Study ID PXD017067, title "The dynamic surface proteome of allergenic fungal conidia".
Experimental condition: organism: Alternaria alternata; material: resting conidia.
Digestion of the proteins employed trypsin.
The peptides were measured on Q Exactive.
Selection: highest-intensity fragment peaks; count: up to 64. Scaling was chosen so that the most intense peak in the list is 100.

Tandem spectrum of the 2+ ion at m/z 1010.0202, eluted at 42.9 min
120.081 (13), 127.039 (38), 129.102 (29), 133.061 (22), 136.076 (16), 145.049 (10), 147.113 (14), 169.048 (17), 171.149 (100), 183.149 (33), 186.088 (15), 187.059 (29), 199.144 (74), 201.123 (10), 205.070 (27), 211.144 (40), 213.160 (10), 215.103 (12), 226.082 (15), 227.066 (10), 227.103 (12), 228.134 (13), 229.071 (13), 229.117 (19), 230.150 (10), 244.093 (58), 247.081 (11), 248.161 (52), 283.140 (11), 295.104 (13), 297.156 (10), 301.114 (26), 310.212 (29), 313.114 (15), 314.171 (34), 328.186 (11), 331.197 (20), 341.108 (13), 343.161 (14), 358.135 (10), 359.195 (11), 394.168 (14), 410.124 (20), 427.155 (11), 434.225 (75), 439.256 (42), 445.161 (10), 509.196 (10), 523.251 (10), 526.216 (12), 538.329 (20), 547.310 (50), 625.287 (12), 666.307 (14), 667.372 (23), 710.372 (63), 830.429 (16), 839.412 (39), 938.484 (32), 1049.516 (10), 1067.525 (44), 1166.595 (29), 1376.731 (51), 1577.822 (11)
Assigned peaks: y1+ 147.113; y2+ 248.161; y4+ 434.225; y5+ 547.310; y6+ 710.372; y7+ 839.412; y8+ 938.484; y9+ 1067.525; y10+ 1166.595; y12+ 1376.731; b2+ 199.144; b3+ 314.171; y1-H2O+ 129.102; y2-H2O+ 230.150; y3-H2O+ 359.195; y9-H2O+ 1049.516; a2+ 171.149; int(PL-CO) 183.149; int(QG) 186.088; int(VE-CO) 201.123; int(PL) 211.144; int(LV) 213.160; int(VD) 215.103; int(VE) 229.117; int(DQ) 244.093; int(DQG) 301.114; int(PLV) 310.212; int(VEV) 328.186; int(VDQ) 343.161; int(DQGG) 358.135; int(PLVE) 439.256; immonium Y 136.076
Likeliest peptide: VVDQGGSPLVEVEYLGETK, 99%
Modified residues: none; Formula: C89H143N21O32; Calculated mass: 2018.0208 Da; Precursor error: +2.5 ppm; Explained intensity: 68%; Precursor neutral mass: 2018.026 Da